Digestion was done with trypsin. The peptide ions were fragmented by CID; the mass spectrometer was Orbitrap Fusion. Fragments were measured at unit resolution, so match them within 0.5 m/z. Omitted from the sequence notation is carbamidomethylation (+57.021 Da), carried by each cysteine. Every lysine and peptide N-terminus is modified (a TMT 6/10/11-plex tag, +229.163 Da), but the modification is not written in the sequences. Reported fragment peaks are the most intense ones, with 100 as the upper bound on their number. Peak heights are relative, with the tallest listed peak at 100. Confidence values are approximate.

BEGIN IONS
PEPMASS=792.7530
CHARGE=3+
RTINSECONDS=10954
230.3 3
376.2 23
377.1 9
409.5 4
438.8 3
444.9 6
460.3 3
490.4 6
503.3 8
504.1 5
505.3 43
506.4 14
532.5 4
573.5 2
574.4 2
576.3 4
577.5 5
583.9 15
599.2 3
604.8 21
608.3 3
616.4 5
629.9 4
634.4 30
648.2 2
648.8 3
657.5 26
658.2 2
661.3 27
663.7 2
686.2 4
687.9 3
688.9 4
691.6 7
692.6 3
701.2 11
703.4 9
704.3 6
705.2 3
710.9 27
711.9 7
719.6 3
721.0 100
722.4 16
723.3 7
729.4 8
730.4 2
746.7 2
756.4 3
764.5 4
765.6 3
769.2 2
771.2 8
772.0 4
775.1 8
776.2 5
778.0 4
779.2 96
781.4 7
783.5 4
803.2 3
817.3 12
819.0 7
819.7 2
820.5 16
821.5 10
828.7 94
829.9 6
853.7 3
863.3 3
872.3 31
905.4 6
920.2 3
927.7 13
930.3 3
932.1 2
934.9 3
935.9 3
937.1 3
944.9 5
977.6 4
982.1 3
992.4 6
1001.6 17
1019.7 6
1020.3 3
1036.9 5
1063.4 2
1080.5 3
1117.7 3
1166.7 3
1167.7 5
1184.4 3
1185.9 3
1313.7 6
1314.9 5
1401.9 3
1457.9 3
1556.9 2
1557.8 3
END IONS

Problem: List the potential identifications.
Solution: LDM(+15.99)VLSDFFSGVVSEEK, 0.99

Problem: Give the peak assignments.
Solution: 376.2: y1 +K | 505.3: y2 +E | 634.4: y3 +E | 820.5: y5 +VS | 817.3: b5 | 1019.7: b7 +SD | 1166.7: b8 +F | 583.9: b8++ | 1313.7: b9 +F | 657.5: b9++ | 701.2: b10++ +S | 1556.9: b12 +GV | 779.2: b12++ | 828.7: b13++ +V | 872.3: b14++ +S | 616.4: y3-H2O | 703.4: y4-H2O | 927.7: b15-H2O++ | 506.4: y2 13C | 821.5: y5 13C

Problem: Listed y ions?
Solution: y1, y2, y3 and y5.

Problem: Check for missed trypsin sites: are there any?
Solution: Count: 0.

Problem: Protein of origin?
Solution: Adaptor protein complex 3 (AP-3) (PAPYR_9613, A0ABQ8UDL5), residues 89 to 105.

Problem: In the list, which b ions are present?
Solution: b5, b7, b8, b9, b10, b12, b13 and b14.